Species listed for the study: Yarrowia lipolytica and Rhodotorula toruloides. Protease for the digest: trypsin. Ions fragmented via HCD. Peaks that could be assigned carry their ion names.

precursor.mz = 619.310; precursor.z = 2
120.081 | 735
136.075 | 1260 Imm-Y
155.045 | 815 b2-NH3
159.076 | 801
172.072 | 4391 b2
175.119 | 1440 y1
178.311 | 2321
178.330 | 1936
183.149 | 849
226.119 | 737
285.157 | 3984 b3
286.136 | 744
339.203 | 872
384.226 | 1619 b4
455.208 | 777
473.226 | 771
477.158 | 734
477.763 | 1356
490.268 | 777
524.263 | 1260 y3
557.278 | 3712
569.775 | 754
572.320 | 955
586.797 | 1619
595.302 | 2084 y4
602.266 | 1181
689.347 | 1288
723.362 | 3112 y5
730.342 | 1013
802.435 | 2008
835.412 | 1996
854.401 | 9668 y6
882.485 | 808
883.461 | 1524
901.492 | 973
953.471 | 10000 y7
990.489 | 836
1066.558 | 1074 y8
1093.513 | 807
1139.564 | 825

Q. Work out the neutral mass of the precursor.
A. 1236.605 Da, from (m/z − 1.00728) × 2.

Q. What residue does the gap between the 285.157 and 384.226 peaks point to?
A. A difference of 99.069 is observed; it matches valine (V), residue mass 99.068.

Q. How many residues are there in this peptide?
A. It contains 10 residues.

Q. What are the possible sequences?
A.
1) GNIVMQAYWR, probability 0.99